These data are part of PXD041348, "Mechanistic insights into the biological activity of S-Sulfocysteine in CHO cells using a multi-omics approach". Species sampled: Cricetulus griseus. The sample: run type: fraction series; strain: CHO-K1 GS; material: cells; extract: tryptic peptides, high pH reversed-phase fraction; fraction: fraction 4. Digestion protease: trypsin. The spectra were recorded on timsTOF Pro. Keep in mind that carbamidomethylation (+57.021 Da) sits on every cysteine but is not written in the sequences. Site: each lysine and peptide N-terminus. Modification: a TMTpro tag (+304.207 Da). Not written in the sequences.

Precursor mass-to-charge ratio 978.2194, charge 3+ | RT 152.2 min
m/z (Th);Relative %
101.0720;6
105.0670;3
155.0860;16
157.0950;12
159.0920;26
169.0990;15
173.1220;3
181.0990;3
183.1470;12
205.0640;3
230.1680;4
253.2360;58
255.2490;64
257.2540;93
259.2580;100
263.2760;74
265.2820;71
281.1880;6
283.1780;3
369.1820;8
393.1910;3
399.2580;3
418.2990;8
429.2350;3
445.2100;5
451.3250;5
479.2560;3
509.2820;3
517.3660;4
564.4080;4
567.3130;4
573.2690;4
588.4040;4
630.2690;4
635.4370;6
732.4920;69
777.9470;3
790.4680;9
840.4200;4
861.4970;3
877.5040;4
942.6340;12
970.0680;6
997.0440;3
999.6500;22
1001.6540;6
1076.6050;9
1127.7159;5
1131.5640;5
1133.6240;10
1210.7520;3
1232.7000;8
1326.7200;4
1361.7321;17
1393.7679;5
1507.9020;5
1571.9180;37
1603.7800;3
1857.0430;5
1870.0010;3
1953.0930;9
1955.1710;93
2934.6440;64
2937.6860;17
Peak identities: 101.0720 [imm. Q], 159.0920 [imm. W], 418.2990 [b(1)], 445.2100 [PSIM[Oxidation] internal], 451.3250 [y(1)], 517.3660 [b(2)], 564.4080 [y(2)], 573.2690 [PSIM[Oxidation]GA internal], 635.4370 [y(3)], 732.4920 [y(4)], 777.9470 [y(13)-NH3(2+)], 790.4680 [b(4)], 877.5040 [b(5)], 942.6340 [y(6)], 999.6500 [y(7)], 1076.6050 [b(7)], 1127.7159 [y(9)], 1133.6240 [b(8)], 1210.7520 [y(10)-CH4SO], 1232.7000 [b(9)], 1361.7321 [b(10)], 1571.9180 [y(13)], 1857.0430 [y(16)], 1870.0010 [b(16)-CH4SO]
Match: IVSWSQAGVEPSIM[Oxidation]GAGPIPAIK
Estimated probability: 99%
Mods: oxidation on M14
Calculated mass: 2931.6389 Da
Precursor error: -0.9 ppm
Share of listed intensity explained: 26%
Cleavages seen: 15 of 22
Protein: Acetyl-CoA acetyltransferase, cytosolic (LOC100760000, G3HGP4)
Position in protein: 280-302
Organism: Cricetulus griseus
Measured neutral mass: 2931.636 Da